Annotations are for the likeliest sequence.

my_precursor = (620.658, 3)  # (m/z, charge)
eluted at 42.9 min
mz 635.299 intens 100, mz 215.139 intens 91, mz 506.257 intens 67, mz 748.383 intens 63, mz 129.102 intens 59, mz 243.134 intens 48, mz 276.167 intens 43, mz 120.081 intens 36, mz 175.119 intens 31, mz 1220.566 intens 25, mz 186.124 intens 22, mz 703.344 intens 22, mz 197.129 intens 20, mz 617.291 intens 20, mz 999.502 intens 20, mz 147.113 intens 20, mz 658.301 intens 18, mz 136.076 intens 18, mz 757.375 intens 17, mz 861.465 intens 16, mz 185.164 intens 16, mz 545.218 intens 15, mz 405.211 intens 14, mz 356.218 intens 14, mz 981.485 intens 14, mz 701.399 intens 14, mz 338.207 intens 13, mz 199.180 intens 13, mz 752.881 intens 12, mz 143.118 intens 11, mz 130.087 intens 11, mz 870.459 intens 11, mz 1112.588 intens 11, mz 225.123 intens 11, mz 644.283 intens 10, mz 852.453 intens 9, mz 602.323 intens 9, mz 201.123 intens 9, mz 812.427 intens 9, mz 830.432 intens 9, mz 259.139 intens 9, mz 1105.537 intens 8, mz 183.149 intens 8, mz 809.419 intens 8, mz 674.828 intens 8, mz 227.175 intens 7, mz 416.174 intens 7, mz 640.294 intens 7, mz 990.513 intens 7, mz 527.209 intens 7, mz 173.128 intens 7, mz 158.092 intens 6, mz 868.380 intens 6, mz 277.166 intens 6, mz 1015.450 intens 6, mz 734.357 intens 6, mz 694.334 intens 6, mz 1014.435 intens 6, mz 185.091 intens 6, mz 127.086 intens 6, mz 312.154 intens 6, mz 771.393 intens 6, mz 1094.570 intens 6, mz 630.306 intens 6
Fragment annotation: y1 at 175.119, y2 at 276.167, y3 at 405.211, y4 at 506.257, y5 at 635.299, y6 at 748.383, y7 at 861.465, y8 at 990.513, y9 at 1105.537, y10 at 1220.566, y11^2 at 674.828, y12^2 at 703.344, y13^2 at 752.881, y14^2 at 809.419, b2 at 243.134, b3 at 356.218, b8 at 870.459, b9 at 999.502, b10 at 1112.588, y1-NH3 at 158.092, y2-NH3 at 259.139, y5-H2O at 617.291, y12-H2O^2 at 694.334, b2-H2O at 225.123, b3-H2O at 338.207, b8-H2O at 852.453, b9-H2O at 981.485, b10-H2O at 1094.570, a2 at 215.139, internal GK at 186.124, internal LL-CO at 199.180, internal LL at 227.175, internal GKDD at 416.174
Match: ELLVGKDDELLETETR, probability 99%
Modified residues: none
Chemical formula: C79H134N20O31
Calculated monoisotopic mass: 1858.9524 Da
Share of listed intensity explained: 66%
Bond coverage: 14 of 15

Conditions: This one is from Arabidopsis thaliana. The sample was digested using trypsin. The measurements used Orbitrap Exploris 480 as the mass spectrometer and HCD for fragmentation.